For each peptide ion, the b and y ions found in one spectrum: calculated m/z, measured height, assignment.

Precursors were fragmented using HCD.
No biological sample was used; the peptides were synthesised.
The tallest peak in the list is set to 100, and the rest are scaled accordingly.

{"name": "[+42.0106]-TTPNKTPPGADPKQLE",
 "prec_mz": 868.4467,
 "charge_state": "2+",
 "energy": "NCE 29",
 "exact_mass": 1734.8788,
 "peakList": [[148.060,6.0,"y1"],[389.203,8.0,"y3"],[517.298,5.0,"y4"],[584.304,6.0,"b5"],[614.351,100.0,"y5"],[685.352,69.0,"b6"],[729.378,15.0,"y6"],[738.378,21.0,"b14^2+"],[746.394,21.0,"y14^2+"],[782.404,4.0,"b7"],[794.920,8.0,"b15^2+"],[796.918,3.0,"y15^2+"],[857.436,4.0,"y8"],[879.457,4.0,"b8"],[954.489,11.0,"y9"],[1007.516,5.0,"b10"],[1051.542,69.0,"y10"],[1122.543,57.0,"b11"],[1152.589,8.0,"y11"],[1347.690,4.0,"b13"],[1491.780,3.0,"y14"]]}

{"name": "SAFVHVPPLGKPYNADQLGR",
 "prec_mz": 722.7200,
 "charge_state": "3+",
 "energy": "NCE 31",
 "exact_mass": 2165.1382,
 "peakList": [[159.076,2.0,"b2"],[175.119,2.0,"y1"],[232.140,2.0,"y2"],[306.145,15.0,"b3"],[345.224,1.0,"y3"],[369.700,1.0,"b7^2+"],[405.213,4.0,"b4"],[473.283,11.0,"y4"],[517.257,13.0,"y9^2+"],[542.272,28.0,"b5"],[581.304,2.0,"y10^2+"],[588.310,5.0,"y5"],[609.815,1.0,"y11^2+"],[641.341,32.0,"b6"],[659.347,5.0,"y6"],[666.357,1.0,"y12^2+"],[714.883,11.0,"y13^2+"],[738.393,2.0,"b7"],[754.406,2.0,"b14^2+"],[763.410,100.0,"y14^2+"],[773.390,12.0,"y7"],[812.944,5.0,"y15^2+"],[881.473,2.0,"y16^2+"],[936.453,7.0,"y8"],[948.530,2.0,"b9"],[1005.552,2.0,"b10"],[1033.506,41.0,"y9"],[1133.647,1.0,"b11"],[1218.623,3.0,"y11"],[1331.707,2.0,"y12"],[1428.759,3.0,"y13"],[1525.812,3.0,"y14"]]}

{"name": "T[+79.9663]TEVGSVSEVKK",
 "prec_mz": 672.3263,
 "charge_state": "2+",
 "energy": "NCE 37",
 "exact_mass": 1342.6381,
 "peakList": [[147.113,13.0,"y1"],[275.208,25.0,"y2"],[283.069,1.0,"b2"],[374.276,16.0,"y3"],[417.240,4.0,"y8^2+"],[466.774,4.0,"y9^2+"],[503.319,4.0,"y4"],[590.351,22.0,"y5"],[689.419,13.0,"y6"],[776.451,19.0,"y7"],[833.473,100.0,"y8"],[932.541,71.0,"y9"],[1061.584,23.0,"y10"],[1162.631,24.0,"y11"]]}

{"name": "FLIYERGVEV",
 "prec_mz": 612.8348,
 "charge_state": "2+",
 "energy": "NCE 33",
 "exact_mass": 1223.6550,
 "peakList": [[118.086,5.0,"y1"],[247.129,1.0,"y2"],[261.160,40.0,"b2"],[374.244,3.0,"b3"],[559.320,6.0,"y5"],[688.362,14.0,"y6"],[822.451,1.0,"b6"],[851.426,80.0,"y7"],[879.472,4.0,"b7"],[964.510,100.0,"y8"],[978.541,5.0,"b8"],[1077.594,10.0,"y9"],[1107.583,5.0,"b9"]]}

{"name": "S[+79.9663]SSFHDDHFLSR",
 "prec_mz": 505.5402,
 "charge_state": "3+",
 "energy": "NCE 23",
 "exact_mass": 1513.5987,
 "peakList": [[175.119,6.0,"y1"],[255.038,10.0,"b2"],[261.655,8.0,"y4^2+"],[262.151,11.0,"y2"],[330.185,49.0,"y5^2+"],[375.235,67.0,"y3"],[387.698,85.0,"y6^2+"],[445.212,32.0,"y7^2+"],[497.159,30.0,"b8^2+"],[513.741,84.0,"y8^2+"],[522.303,93.0,"y4"],[570.693,12.0,"b9^2+"],[587.275,100.0,"y9^2+"],[630.791,54.0,"y10^2+"],[659.362,8.0,"y5"],[674.307,10.0,"y11^2+"],[741.224,14.0,"b6"],[889.416,7.0,"y7"]]}

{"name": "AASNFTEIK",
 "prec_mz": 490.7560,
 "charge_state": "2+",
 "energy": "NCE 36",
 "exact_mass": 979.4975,
 "peakList": [[143.081,100.0,"b2"],[147.113,63.0,"y1"],[230.114,10.0,"b3"],[260.197,83.0,"y2"],[319.181,1.0,"y5^2+"],[389.239,25.0,"y3"],[490.287,66.0,"y4"],[637.356,50.0,"y5"],[751.398,25.0,"y6"],[838.430,55.0,"y7"],[909.468,9.0,"y8"]]}

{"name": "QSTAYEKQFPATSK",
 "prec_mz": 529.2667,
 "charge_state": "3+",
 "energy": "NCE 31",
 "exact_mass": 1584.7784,
 "peakList": [[147.113,11.0,"y1"],[216.098,5.0,"b2"],[234.145,15.0,"y2"],[252.145,21.0,"y5^2+"],[325.679,3.0,"y6^2+"],[335.193,16.0,"y3"],[406.230,11.0,"y4"],[453.756,14.0,"y8^2+"],[503.282,100.0,"y5"],[518.277,10.0,"y9^2+"],[599.809,30.0,"y10^2+"],[635.327,19.0,"y11^2+"],[650.351,36.0,"y6"],[685.851,17.0,"y12^2+"],[729.367,14.0,"y13^2+"],[778.409,19.0,"y7"],[808.384,9.0,"b7"],[906.504,8.0,"y8"],[1035.547,4.0,"y9"]]}

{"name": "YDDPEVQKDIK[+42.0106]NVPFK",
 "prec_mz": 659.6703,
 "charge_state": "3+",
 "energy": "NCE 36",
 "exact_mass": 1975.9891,
 "peakList": [[147.113,25.0,"y1"],[279.098,28.0,"b2"],[294.181,21.0,"y2"],[391.234,100.0,"y3"],[394.124,16.0,"b3"],[490.302,7.0,"y4"],[565.832,10.0,"y9^2+"],[604.345,12.0,"y5"],[629.861,2.0,"y10^2+"],[679.396,11.0,"y11^2+"],[743.917,5.0,"y12^2+"],[774.451,20.0,"y6"],[792.443,37.0,"y13^2+"],[849.957,6.0,"y14^2+"],[887.535,9.0,"y7"],[907.470,3.0,"y15^2+"],[1002.562,20.0,"y8"],[1130.657,21.0,"y9"],[1258.715,11.0,"y10"],[1357.784,3.0,"y11"]]}

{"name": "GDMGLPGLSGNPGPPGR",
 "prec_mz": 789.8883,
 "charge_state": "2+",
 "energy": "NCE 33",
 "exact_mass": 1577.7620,
 "peakList": [[175.119,2.0,"y1"],[304.096,3.0,"b3"],[329.193,2.0,"y3"],[361.118,14.0,"b4"],[426.246,9.0,"y4"],[474.202,9.0,"b5"],[483.267,4.0,"y5"],[553.291,41.0,"y12^2+"],[580.320,38.0,"y6"],[694.363,4.0,"y7"],[741.360,1.0,"b8"],[751.385,10.0,"y8"],[838.417,20.0,"y9"],[951.501,5.0,"y10"],[1008.522,11.0,"y11"],[1105.575,100.0,"y12"],[1275.680,1.0,"y14"]]}

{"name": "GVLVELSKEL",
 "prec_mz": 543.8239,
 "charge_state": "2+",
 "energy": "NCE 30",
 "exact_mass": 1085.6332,
 "peakList": [[132.102,44.0,"y1"],[157.097,30.0,"b2"],[261.145,5.0,"y2"],[270.181,100.0,"b3"],[369.250,15.0,"b4"],[389.239,26.0,"y3"],[409.237,2.0,"y7^2+"],[465.779,6.0,"y8^2+"],[476.271,35.0,"y4"],[498.292,10.0,"b5"],[589.356,34.0,"y5"],[611.376,6.0,"b6"],[698.408,4.0,"b7"],[718.398,90.0,"y6"],[817.467,53.0,"y7"],[826.503,3.0,"b8"],[930.551,23.0,"y8"],[955.546,18.0,"b9"]]}